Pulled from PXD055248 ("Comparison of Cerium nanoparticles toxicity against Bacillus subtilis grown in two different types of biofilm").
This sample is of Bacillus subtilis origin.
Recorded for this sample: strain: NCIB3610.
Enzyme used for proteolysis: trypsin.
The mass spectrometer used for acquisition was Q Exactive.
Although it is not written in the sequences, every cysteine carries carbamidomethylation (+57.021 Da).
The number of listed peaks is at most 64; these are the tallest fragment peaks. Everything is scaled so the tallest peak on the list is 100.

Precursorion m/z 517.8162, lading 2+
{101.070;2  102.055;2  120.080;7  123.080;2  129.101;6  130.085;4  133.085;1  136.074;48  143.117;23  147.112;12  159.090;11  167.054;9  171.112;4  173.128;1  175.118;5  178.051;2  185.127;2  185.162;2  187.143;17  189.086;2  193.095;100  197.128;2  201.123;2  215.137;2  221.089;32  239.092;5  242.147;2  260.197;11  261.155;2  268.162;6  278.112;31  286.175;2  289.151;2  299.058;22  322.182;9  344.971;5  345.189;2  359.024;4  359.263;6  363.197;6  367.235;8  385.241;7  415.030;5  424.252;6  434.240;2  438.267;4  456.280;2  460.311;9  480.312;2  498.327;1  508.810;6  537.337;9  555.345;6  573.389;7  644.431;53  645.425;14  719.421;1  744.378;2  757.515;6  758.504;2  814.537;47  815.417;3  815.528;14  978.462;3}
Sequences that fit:
- GYGIALTVIK	very strong
Chemical formula: C49H83N11O13
Error: +0.6 ppm
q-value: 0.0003
Protein match: Putative phage-related protein YobO (yobO, O34433)
Organism: Bacillus subtilis
Precursor neutral mass: 1033.618 Da
Order not shown by the fragments: G1-Y2
Identified fragments:
{101.070;2[unassigned]  102.055;2[unassigned]  120.080;7[unassigned]  123.080;2[unassigned]  129.101;6[y1-H2O]  130.085;4[y1-NH3]  133.085;1[unassigned]  136.074;48[imm(Y)]  143.117;23[GI-CO internal]  147.112;12[y1]  159.090;11[unassigned]  167.054;9[unassigned]  171.112;4[GI internal]  173.128;1[TV-CO internal]  175.118;5[unassigned]  178.051;2[unassigned]  185.127;2[IA internal]  185.162;2[unassigned]  187.143;17[LT-CO internal]  189.086;2[unassigned]  193.095;100[a2]  197.128;2[LT-H2O internal]  201.123;2[TV internal]  215.137;2[LT internal]  221.089;32[b2]  239.092;5[unassigned]  242.147;2[GIA internal]  260.197;11[y2]  261.155;2[unassigned]  268.162;6[ALT-H2O internal]  278.112;31[b3]  286.175;2[ALT internal]  289.151;2[unassigned]  299.058;22[unassigned]  322.182;9[unassigned]  344.971;5[unassigned]  345.189;2[unassigned]  359.024;4[unassigned]  359.263;6[y3]  363.197;6[unassigned]  367.235;8[unassigned]  385.241;7[ALTV internal]  415.030;5[unassigned]  424.252;6[unassigned]  434.240;2[unassigned]  438.267;4[unassigned]  456.280;2[unassigned]  460.311;9[y4]  480.312;2[unassigned]  498.327;1[unassigned]  508.810;6[precursor-H2O++]  537.337;9[unassigned]  555.345;6[unassigned]  573.389;7[y5]  644.431;53[y6]  645.425;14[unassigned]  719.421;1[unassigned]  744.378;2[unassigned]  757.515;6[y7]  758.504;2[unassigned]  814.537;47[y8]  815.417;3[unassigned]  815.528;14[unassigned]  978.462;3[unassigned]}